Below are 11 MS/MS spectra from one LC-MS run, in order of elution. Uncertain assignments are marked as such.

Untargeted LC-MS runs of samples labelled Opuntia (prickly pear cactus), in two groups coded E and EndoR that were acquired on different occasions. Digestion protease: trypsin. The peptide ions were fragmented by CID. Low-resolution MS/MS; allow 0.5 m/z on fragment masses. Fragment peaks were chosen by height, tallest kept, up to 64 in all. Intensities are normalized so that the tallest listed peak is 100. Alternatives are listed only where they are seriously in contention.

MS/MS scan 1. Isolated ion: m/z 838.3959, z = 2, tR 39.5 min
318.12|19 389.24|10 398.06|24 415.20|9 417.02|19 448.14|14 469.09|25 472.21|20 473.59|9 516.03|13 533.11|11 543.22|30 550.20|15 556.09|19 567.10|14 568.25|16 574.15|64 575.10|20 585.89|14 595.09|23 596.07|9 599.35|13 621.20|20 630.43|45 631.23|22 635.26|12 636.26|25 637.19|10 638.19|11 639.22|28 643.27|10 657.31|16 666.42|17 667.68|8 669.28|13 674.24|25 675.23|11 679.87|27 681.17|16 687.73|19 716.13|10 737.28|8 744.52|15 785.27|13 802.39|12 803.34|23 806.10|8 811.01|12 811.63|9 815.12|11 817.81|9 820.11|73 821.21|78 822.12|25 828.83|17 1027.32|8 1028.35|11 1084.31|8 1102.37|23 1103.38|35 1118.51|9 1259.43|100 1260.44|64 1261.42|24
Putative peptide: SMVVPSDSEGLPSDQK
Confidence: fairly confident, 90%
Modifications: none; Error: +0.1 ppm
Assignments:
* 1259.43 = y12
* 1260.44 = y12+i
* 574.15 = y5
* 630.43 = y12^2
* 679.87 = y13^2
* 803.34 = b8
* 1102.37 = b11
* 575.10 = y5+i
* 417.02 = b4
* 318.12 = b3
* 669.28 = y6-18
* 785.27 = b8-18
* 716.13 = b7
* 1084.31 = b11-18

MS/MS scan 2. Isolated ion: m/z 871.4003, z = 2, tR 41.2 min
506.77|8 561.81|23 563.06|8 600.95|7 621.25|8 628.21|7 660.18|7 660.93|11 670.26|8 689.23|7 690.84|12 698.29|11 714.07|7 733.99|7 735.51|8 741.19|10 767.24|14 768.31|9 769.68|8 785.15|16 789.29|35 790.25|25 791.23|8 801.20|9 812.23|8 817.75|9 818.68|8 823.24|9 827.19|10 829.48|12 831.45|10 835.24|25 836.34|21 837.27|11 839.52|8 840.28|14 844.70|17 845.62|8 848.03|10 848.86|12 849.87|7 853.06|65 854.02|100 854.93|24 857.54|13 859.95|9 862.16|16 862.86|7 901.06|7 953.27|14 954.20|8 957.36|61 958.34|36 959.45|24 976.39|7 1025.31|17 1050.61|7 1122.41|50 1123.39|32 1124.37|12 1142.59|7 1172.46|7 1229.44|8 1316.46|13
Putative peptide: FN(+0.98)YSSGQPAPESITDK
Confidence: fairly confident, 95%
Modifications: deamidation on N2; Error: +1.0 ppm
Assignments:
* 957.36 = y9
* 958.34 = y9+i
* 789.29 = y7
* 862.16 = p-18^2
* 785.15 = b7
* 767.24 = b7-18
* 953.27 = b9
* 1316.46 = y13
* 768.31 = b7-18+i
* 1229.44 = y12
* 563.06 = y5
* 954.20 = b9+i
* 1142.59 = y11

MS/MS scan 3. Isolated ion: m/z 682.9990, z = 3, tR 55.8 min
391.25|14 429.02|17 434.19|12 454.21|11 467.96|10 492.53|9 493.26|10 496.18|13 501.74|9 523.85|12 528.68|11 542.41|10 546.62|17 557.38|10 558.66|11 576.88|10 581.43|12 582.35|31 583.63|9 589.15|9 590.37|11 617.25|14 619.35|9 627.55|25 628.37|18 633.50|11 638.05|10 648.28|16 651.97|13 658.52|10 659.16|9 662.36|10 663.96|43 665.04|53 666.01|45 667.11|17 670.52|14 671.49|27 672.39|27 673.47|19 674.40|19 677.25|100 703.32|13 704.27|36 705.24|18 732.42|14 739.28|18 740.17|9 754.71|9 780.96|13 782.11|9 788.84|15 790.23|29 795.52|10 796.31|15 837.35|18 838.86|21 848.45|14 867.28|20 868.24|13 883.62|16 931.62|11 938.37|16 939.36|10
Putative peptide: QGWVLHPYQAYN(+0.98)NWAAK
Confidence: tentative, 55%
Runners-up: QGWVLHPYQAYNN(+0.98)WAAK (tentative, 40%)
The peaks do not settle the modification site.
Assignments, assuming the first:
* 677.25 = p-18^3
* 663.96 = y11^2
* 704.27 = y6
* 672.39 = b11^2
* 867.28 = y7
* 705.24 = y6+i
* 938.37 = y8
* 788.84 = y13^2
* 732.42 = y12^2
* 703.32 = b6-18
* 868.24 = y7+i
* 931.62 = y15^2
* 939.36 = y8+i
* 589.15 = y5

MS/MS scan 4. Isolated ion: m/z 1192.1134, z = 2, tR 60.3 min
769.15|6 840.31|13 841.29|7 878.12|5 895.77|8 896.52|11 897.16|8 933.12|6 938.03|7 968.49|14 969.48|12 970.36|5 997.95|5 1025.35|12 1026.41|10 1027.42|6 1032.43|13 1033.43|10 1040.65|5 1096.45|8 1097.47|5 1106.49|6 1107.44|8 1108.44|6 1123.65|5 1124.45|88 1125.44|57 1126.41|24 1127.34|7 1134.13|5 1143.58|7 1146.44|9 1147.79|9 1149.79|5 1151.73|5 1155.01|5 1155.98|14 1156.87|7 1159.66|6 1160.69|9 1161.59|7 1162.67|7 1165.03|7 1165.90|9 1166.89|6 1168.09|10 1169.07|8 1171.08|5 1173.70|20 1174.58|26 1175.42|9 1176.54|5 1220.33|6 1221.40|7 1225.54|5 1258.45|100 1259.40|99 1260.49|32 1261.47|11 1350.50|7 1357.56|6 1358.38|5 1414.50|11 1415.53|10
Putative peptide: AVQVLEEAQGVPEPTSSSLIDGR isolated at M+1
Confidence: fairly confident, 90%
Modifications: none
Assignments:
* 1258.45 = y12
* 1259.40 = y12+i
* 1124.45 = b11
* 1125.44 = b11+i
* 1155.98 = y22^2
* 968.49 = b9
* 1032.43 = y10
* 840.31 = b8
* 1025.35 = b10
* 1414.50 = y14
* 1026.41 = b10+i
* 1415.53 = y14+i
* 1033.43 = y10+i
* 1107.44 = b11-17
* 841.29 = b8+i
* 1350.50 = b13
* 1221.40 = b12
* 1108.44 = b11-17+i
* 769.15 = b7
* 1357.56 = y13
* 1358.38 = y13+i

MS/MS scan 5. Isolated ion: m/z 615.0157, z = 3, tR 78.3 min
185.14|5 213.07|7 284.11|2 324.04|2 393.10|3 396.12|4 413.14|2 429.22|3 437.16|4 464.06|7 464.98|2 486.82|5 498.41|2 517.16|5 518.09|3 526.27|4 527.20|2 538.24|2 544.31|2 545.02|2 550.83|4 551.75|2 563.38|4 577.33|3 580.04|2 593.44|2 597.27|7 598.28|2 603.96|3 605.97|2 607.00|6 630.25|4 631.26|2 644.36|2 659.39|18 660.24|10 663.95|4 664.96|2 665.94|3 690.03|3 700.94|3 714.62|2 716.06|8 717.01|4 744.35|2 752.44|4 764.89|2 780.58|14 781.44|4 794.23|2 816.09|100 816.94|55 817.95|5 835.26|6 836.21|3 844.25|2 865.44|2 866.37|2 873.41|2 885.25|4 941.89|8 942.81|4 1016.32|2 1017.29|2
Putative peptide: unassigned

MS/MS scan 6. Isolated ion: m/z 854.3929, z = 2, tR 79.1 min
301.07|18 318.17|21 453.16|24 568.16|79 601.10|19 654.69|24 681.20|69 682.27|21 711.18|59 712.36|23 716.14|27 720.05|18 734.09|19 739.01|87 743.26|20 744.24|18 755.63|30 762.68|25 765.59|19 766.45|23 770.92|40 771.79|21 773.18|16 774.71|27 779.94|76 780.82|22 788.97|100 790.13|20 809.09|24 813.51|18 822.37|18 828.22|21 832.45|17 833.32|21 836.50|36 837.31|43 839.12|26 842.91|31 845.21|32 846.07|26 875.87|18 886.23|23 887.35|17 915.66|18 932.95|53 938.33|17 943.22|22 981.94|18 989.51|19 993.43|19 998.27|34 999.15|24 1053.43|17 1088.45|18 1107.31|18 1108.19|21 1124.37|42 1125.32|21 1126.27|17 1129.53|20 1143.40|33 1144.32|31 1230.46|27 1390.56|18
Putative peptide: SQFHTN(+0.98)GLGSLSC(+57.02)WL
Confidence: fairly confident, 95%
Modifications: deamidation on N6 and carbamidomethylation on C13; Error: -0.6 ppm
Assignments:
* 788.97 = b14^2
* 1143.40 = b11
* 845.21 = p-18^2
* 1230.46 = b12
* 716.14 = b6
* 886.23 = b8
* 943.22 = b9
* 318.17 = y2
* 601.10 = b5
* 1390.56 = b13
* 822.37 = y7
* 1107.31 = y10
* 773.18 = b7

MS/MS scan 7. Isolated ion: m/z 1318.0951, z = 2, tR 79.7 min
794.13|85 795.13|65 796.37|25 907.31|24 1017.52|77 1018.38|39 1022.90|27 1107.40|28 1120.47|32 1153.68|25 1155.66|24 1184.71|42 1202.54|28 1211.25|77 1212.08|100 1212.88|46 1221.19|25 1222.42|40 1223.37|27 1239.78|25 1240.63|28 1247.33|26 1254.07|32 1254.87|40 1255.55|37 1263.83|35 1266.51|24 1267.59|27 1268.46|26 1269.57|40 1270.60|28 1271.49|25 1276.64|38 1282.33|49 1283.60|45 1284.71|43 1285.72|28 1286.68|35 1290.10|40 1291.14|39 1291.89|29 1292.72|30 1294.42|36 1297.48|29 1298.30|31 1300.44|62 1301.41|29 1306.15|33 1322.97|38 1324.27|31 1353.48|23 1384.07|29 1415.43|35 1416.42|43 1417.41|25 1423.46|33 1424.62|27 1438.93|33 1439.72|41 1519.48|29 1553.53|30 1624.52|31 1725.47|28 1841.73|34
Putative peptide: VNPWNVEATAEAMN(+0.98)EAISMNDAEK
Confidence: tentative, 50%
Runners-up: none of these (tentative, 50%)
Assignments:
* 794.13 = y7
* 1211.25 = b11 or y22^2
* 1282.33 = b12
* 1222.42 = y11
* 1841.73 = b17
* 1624.52 = y15
* 1553.53 = y14
* 1107.40 = y10
* 1202.54 = y22-18^2
* 1725.47 = y16
* 1223.37 = y11+i
* 907.31 = y8
* 1353.48 = y12

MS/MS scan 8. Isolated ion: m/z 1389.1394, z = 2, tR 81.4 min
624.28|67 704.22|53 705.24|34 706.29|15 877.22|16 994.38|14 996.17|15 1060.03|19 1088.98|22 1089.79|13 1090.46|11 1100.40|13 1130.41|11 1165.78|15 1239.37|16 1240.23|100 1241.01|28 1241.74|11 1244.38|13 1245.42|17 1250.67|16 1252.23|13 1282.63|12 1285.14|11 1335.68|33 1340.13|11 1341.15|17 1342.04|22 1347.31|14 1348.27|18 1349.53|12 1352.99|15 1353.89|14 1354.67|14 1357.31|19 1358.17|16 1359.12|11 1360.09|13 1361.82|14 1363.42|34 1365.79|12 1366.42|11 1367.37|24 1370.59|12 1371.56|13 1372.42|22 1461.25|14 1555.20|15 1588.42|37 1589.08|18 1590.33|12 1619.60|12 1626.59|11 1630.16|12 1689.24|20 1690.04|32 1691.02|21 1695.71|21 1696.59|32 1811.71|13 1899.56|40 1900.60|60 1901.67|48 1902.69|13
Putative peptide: LYIQIMDPADEDKYDFDPLDMTK isolated at M+1
Confidence: tentative, 55%
Runners-up: none of these (tentative, 45%)
Assignments:
* 704.22 = y6
* 1899.56 = y16
* 1372.42 = y11
* 1695.71 = b14
* 877.22 = b7
* 1250.67 = y21^2
* 1244.38 = y10

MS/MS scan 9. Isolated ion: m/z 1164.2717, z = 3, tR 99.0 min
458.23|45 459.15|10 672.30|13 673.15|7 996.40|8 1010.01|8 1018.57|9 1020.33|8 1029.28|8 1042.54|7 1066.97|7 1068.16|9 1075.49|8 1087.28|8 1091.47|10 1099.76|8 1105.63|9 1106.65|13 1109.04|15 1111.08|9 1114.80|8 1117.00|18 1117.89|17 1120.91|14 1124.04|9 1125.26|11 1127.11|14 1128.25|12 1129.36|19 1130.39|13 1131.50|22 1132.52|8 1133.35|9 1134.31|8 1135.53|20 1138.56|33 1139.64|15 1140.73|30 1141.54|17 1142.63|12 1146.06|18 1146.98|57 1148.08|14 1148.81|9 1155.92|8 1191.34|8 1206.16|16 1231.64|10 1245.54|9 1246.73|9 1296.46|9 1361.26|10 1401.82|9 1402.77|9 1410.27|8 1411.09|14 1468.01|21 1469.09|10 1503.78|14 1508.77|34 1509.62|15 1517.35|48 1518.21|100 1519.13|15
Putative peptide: SRPFSETLVEVLYNINEQLQTEDIDVPLTK
Confidence: fairly confident, 90%
Modifications: none; Error: +1.5 ppm
Assignments:
* 1517.35 = b26^2
* 458.23 = y4
* 1468.01 = b25^2
* 1135.53 = y29^3
* 1117.00 = b19^2
* 1503.78 = b13-18
* 672.30 = y6
* 1231.64 = b21^2
* 459.15 = y4+i
* 1245.54 = b11
* 1296.46 = b22^2
* 1124.04 = y19^2
* 1246.73 = b11+i
* 1410.27 = b24^2
* 1114.80 = y19-18^2
* 996.40 = b17^2
* 673.15 = y6+i
* 1066.97 = y18^2

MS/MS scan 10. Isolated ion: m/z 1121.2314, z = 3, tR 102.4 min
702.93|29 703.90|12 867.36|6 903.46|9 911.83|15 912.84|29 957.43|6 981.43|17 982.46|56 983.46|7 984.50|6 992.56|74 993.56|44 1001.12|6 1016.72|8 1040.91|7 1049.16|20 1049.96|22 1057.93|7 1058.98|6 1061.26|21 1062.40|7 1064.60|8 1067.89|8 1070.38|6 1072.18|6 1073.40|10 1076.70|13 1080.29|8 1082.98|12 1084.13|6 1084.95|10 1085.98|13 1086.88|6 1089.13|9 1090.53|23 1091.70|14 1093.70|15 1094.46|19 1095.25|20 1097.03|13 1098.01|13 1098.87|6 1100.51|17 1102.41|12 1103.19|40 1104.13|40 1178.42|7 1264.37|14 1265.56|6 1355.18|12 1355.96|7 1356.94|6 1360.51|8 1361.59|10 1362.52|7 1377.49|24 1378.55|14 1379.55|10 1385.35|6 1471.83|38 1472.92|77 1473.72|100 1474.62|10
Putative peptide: no reliable match

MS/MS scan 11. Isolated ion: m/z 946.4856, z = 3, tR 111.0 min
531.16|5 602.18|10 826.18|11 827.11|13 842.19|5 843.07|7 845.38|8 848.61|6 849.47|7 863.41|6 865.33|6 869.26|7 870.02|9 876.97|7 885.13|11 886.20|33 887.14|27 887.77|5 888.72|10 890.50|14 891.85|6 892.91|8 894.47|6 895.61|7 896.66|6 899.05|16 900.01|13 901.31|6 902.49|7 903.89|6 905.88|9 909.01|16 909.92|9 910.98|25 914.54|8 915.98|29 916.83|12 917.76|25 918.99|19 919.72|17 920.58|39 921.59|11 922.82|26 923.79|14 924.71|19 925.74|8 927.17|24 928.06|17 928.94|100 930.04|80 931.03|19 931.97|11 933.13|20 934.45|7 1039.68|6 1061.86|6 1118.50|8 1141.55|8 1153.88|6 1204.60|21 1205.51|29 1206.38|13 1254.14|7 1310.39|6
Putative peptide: EVSIPPELMVGSSEQLFDYIAEALAK isolated at M+1
Confidence: tentative, 60%
Runners-up: none of these (tentative, 40%)
Assignments:
* 920.58 = y17^2
* 922.82 = b17^2
* 1204.60 = y22^2
* 602.18 = y6
* 843.07 = y15^2
* 865.33 = b8
* 1310.39 = b24^2
* 531.16 = y5